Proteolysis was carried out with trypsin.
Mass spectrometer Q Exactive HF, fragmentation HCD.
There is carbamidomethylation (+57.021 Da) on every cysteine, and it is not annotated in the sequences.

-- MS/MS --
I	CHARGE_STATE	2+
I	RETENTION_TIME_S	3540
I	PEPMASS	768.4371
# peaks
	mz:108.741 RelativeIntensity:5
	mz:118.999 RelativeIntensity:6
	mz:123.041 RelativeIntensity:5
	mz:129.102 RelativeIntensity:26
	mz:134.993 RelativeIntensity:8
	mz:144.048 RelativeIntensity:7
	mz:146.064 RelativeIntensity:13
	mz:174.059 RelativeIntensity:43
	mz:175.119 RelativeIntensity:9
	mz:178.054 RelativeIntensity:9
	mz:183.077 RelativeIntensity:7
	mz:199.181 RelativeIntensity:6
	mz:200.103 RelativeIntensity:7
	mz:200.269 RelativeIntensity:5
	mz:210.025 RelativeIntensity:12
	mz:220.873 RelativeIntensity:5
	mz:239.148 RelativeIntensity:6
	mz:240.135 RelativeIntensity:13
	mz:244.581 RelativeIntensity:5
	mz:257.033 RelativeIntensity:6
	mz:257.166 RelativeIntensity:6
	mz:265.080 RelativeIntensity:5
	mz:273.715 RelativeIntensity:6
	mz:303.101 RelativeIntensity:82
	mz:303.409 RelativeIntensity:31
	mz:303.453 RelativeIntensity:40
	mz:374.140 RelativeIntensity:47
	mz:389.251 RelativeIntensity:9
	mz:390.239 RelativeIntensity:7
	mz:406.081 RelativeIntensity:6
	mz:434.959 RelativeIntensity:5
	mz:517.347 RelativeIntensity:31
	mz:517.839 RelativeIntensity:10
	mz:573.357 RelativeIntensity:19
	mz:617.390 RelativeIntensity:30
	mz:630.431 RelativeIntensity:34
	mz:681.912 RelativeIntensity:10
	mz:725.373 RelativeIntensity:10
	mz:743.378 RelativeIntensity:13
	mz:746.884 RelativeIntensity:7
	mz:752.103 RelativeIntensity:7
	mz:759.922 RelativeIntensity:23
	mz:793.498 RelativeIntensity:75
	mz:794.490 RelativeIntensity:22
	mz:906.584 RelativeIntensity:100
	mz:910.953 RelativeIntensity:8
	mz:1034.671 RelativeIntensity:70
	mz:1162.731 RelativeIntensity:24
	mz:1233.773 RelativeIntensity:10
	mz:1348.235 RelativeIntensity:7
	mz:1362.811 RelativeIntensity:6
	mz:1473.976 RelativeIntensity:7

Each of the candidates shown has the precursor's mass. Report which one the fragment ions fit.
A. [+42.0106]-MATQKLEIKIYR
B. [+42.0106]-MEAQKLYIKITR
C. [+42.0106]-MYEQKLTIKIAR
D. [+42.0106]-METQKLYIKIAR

Answer: B
b and y ions with a match: 4 for A, 17 for B, 4 for C and 7 for D.

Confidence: 99%
Peak labels: a1 (146.064) | b1 (174.059) | y1 (175.119) | int AQ (200.103) | b2 (303.101) | b3 (374.140) | y3 (389.251) | int LYI (390.239) | y4 (517.347) | y8++ (517.839) | y9-NH3++ (573.357) | y10++ (617.390) | y5 (630.431) | y11++ (681.912) | b6-H2O (725.373) | b6 (743.378) | precursor-NH3++ (759.922) | y6 (793.498) | y7 (906.584) | y8 (1034.671) | y9 (1162.731) | y10 (1233.773) | y11 (1362.811)